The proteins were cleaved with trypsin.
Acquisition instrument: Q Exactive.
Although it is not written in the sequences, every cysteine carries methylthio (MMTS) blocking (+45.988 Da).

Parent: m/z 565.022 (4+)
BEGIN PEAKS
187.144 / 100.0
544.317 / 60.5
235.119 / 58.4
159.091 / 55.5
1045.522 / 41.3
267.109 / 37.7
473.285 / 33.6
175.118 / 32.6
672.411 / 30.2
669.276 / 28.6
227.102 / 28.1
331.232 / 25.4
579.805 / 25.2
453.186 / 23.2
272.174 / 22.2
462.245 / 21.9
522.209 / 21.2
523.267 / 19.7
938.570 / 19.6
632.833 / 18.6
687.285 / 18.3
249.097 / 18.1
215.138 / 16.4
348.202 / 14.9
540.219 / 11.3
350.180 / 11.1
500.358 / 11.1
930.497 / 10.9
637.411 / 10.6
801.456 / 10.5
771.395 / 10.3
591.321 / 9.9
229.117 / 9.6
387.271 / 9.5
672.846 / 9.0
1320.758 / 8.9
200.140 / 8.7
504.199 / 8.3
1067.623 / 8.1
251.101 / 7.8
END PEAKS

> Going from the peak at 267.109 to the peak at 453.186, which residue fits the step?
Between the peaks lies a gap of 186.077, matching tryptophan (W), for which the residue mass is 186.079.

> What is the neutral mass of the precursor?
The m/z less the proton mass (1.00728), all multiplied by 4, is 2256.059 Da.

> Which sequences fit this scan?
1) EHWSFPEWIDEEKAAQVR	99%

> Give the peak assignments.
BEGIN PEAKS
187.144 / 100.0 unknown
544.317 / 60.5 y5
235.119 / 58.4 unknown
159.091 / 55.5 immonium W
1045.522 / 41.3 y9
267.109 / 37.7 b2
473.285 / 33.6 y4
175.118 / 32.6 y1
672.411 / 30.2 y6
669.276 / 28.6 b5-H2O
227.102 / 28.1 PE internal
331.232 / 25.4 unknown
579.805 / 25.2 y10^2
453.186 / 23.2 b3
272.174 / 22.2 unknown
462.245 / 21.9 unknown
522.209 / 21.2 b4-H2O
523.267 / 19.7 y9^2
938.570 / 19.6 unknown
632.833 / 18.6 unknown
687.285 / 18.3 b5
249.097 / 18.1 b2-H2O
215.138 / 16.4 unknown
348.202 / 14.9 unknown
540.219 / 11.3 b4
350.180 / 11.1 unknown
500.358 / 11.1 unknown
930.497 / 10.9 y8
637.411 / 10.6 unknown
801.456 / 10.5 y7
771.395 / 10.3 unknown
591.321 / 9.9 unknown
229.117 / 9.6 ID internal
387.271 / 9.5 unknown
672.846 / 9.0 y11^2
1320.758 / 8.9 unknown
200.140 / 8.7 KA internal
504.199 / 8.3 unknown
1067.623 / 8.1 unknown
251.101 / 7.8 unknown
END PEAKS